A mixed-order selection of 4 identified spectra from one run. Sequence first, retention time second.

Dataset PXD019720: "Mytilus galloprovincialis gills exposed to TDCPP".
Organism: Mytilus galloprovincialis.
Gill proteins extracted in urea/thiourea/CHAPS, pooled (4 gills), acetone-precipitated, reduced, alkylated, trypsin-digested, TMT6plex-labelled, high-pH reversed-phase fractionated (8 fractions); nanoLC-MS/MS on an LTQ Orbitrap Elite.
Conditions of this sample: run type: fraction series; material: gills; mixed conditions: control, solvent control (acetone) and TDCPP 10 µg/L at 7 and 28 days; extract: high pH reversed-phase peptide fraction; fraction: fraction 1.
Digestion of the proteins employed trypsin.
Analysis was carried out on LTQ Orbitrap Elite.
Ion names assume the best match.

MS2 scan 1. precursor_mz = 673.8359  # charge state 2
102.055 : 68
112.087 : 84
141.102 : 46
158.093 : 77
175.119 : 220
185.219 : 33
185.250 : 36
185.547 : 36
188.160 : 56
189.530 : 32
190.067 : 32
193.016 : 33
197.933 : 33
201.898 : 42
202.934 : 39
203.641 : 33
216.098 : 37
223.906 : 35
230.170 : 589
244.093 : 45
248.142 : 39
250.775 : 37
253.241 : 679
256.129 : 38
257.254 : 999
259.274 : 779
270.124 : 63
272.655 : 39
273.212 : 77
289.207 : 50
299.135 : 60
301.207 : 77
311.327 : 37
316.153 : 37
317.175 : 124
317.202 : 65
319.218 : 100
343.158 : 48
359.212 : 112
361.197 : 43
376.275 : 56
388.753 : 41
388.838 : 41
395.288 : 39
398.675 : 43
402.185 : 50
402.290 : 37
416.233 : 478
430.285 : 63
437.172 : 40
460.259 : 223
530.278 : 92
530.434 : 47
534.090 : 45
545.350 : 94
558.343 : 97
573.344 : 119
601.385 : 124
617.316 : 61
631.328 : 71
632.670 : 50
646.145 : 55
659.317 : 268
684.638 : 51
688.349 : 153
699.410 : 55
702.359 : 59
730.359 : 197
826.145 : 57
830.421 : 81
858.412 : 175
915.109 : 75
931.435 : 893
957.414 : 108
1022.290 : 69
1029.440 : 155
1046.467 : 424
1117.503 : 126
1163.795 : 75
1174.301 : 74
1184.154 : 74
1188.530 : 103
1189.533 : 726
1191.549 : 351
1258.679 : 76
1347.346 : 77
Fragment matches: 175.119 -> y1 +R; 361.197 -> y2 +W; 617.316 -> y4 +QQ; 688.349 -> y5 +A; 931.435 -> y7 +NE; 1046.467 -> y8 +N(+0.98); 301.207 -> b1 +(+229.16)-A; 416.233 -> b2 +N(+0.98); 530.278 -> b3 +N; 659.317 -> b4 +E; 730.359 -> b5 +A; 858.412 -> b6 +Q; 158.093 -> y1-NH3; 1029.440 -> y8-NH3; 273.212 -> a1; 631.328 -> a4; 702.359 -> a5; 830.421 -> a6; 102.055 -> immonium E; 112.087 -> immonium R-NH3; 230.170 -> cleaved tag
Candidates, best first:
1) (+229.16)-AN(+0.98)NEAQQWR: 99%
RT: 64.3 min

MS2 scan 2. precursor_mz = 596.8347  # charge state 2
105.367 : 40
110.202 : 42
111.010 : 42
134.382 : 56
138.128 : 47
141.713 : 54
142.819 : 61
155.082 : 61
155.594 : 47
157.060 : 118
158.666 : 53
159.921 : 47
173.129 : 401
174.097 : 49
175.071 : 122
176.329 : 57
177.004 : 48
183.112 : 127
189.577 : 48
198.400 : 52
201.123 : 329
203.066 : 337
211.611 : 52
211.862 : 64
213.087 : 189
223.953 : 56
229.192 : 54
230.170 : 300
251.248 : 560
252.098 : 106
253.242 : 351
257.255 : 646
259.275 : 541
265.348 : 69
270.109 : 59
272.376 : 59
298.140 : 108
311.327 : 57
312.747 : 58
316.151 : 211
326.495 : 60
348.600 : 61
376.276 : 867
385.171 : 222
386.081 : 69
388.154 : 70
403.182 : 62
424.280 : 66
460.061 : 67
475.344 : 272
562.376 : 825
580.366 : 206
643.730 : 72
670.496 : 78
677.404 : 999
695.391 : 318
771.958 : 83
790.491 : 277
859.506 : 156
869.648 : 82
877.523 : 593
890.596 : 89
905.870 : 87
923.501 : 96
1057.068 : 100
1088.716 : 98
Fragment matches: 376.276 -> y1 +K(+229.16); 475.344 -> y2 +V; 562.376 -> y3 +S; 677.404 -> y4 +D; 790.491 -> y5 +L; 877.523 -> y6 +S; 203.066 -> b2 +SD; 316.151 -> b3 +I; 403.182 -> b4 +S; 859.506 -> y6-H2O; 298.140 -> b3-H2O; 385.171 -> b4-H2O; 175.071 -> a2; 173.129 -> int(IS-CO); 183.112 -> int(IS-H2O); 201.123 -> int(IS); 230.170 -> cleaved tag
Candidates, best first:
1) SDISLDSVK(+229.16): 99%
RT: 96.3 min

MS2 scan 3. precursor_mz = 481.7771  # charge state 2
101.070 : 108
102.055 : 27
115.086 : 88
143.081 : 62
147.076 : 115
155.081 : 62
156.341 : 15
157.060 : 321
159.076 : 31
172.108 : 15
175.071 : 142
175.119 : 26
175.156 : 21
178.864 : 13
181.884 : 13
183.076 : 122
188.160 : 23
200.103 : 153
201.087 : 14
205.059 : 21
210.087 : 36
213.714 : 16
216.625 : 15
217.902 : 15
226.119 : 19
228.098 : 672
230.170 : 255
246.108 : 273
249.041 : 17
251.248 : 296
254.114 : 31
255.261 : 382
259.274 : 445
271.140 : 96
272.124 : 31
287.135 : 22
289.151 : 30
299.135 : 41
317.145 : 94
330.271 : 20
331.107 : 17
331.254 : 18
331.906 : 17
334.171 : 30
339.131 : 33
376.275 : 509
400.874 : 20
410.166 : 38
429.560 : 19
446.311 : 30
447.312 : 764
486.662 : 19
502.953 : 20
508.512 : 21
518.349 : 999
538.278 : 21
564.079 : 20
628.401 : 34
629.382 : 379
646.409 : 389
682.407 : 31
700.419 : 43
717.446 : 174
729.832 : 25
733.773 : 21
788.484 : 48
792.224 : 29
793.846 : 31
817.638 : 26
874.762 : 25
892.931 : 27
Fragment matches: 376.275 -> y1 +K(+229.16); 447.312 -> y2 +A; 518.349 -> y3 +A; 646.409 -> y4 +Q; 717.446 -> y5 +A; 788.484 -> y6 +A; 175.071 -> b2 +SS; 246.108 -> b3 +A; 317.145 -> b4 +A; 628.401 -> y4-H2O; 629.382 -> y4-NH3; 700.419 -> y5-NH3; 157.060 -> b2-H2O; 228.098 -> b3-H2O; 299.135 -> b4-H2O; 147.076 -> a2; 289.151 -> a4; 115.086 -> int(AA-CO); 143.081 -> int(AA); 159.076 -> int(SA); 172.108 -> int(AQ-CO); 200.103 -> int(AQ); 271.140 -> int(AAQ); 101.070 -> immonium Q; 230.170 -> cleaved tag
Candidates, best first:
1) SSAAQAAK(+229.16): 99%
RT: 18.4 min

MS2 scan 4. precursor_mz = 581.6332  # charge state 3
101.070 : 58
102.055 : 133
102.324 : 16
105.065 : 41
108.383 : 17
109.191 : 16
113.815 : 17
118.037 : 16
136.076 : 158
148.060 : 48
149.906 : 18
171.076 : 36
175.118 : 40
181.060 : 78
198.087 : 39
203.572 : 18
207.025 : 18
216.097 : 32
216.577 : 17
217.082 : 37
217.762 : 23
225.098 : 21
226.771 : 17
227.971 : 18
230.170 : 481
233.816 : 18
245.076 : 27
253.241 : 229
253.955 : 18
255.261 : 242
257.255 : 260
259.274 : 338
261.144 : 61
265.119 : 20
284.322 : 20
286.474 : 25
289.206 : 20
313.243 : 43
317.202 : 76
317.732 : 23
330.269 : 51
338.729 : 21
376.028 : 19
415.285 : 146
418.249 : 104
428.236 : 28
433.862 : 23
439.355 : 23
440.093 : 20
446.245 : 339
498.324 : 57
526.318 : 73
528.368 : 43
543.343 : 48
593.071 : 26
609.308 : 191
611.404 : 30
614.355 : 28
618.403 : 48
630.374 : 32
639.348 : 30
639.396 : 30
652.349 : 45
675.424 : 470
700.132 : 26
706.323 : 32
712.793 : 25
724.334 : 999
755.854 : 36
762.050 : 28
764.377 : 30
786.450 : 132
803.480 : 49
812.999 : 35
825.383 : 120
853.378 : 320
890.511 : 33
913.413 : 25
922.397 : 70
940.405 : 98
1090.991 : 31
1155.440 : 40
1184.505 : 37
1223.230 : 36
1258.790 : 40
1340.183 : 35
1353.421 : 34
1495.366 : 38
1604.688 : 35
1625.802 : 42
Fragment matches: 148.060 -> y1 +E; 261.144 -> y2 +L; 618.403 -> y3 +K(+229.16); 675.424 -> y4 +G; 803.480 -> y5 +Q; 890.511 -> y6 +S; 317.202 -> b1 +(+229.16)-S; 446.245 -> b2 +E; 609.308 -> b3 +Y; 724.334 -> b4 +D; 853.378 -> b5 +E; 940.405 -> b6 +S; 786.450 -> y5-NH3; 428.236 -> b2-H2O; 706.323 -> b4-H2O; 922.397 -> b6-H2O; 289.206 -> a1; 418.249 -> a2; 825.383 -> a5; 198.087 -> int(SQ-H2O); 216.097 -> int(SQ); 217.082 -> int(ES); 245.076 -> int(DE); 415.285 -> int(GK(+229.16)); 528.368 -> int(GK(+229.16)L); 543.343 -> int(QGK(+229.16)); 630.374 -> int(SQGK(+229.16)); 101.070 -> immonium Q; 102.055 -> immonium E; 136.076 -> immonium Y; 230.170 -> cleaved tag
Candidates, best first:
1) (+229.16)-SEYDESQGK(+229.16)LE: 99%
RT: 85.0 min